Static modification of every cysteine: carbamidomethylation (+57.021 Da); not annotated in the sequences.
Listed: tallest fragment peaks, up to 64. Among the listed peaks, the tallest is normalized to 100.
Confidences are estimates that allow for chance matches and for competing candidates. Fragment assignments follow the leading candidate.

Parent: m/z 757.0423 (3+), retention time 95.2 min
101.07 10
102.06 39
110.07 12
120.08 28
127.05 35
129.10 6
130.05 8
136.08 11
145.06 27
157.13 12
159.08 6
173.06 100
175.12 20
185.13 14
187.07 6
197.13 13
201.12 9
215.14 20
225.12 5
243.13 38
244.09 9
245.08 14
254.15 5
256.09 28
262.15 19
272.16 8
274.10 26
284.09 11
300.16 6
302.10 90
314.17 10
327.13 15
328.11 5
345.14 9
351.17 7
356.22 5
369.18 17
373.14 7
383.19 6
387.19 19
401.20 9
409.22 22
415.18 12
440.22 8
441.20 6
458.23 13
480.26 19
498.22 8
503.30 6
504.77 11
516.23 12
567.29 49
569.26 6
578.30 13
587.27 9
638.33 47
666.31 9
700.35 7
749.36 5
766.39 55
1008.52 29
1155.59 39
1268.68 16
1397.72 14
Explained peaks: y1 175.12, y2 262.15, y3 409.22, y4 480.26, y5 567.29, y6 638.33, y7 766.39, y8 1008.52, y8++ 504.77, y9 1155.59, y9++ 578.30, y10 1268.68, y11 1397.72, b2 173.06, b3 302.10, b4 415.18, y7-NH3 749.36, b3-H2O 284.09, a2 145.06, a3 274.10, a4 387.19, internal LA-CO 157.13, internal SA 159.08, internal LA 185.13, internal AD 187.07, internal EL-CO 215.14, internal EL-H2O 225.12, internal EL 243.13, internal DE 245.08, internal SAL-H2O 254.15, internal SAL 272.16, internal LAD 300.16, internal ELA 314.17, internal ADSA 345.14, internal LEI 356.22, internal SALE 401.20, internal IFK[GG] 503.30, immonium Q 101.07, immonium E 102.06, immonium F 120.08
Assignment: GDELADSALEIFK[GG]QASAFSR (99%)
Chemical formula: C98H153N27O35 | Precursor error: +1.2 ppm | Intensity explained: 77% | Bond coverage: 14 of 19 | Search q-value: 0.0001 | Taxon: Homo sapiens | Precursor neutral mass: 2268.105 Da | Residues whose order the peaks leave open: G1-D2, A5-L9

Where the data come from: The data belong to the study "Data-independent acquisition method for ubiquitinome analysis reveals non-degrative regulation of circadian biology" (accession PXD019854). This one is from Homo sapiens. The sample: strain: U2OS; material: cells; treatment: MG132 (proteasome inhibitor); dose: 10 µM; time: 4 h; medium: DMEM with 10% fetal bovine serum; extract: diGly (K-ε-GG) antibody enrichment; fraction: pool P1. Proteins were proteolysed with trypsin. The peptide ions were fragmented by HCD; the mass spectrometer was Q Exactive.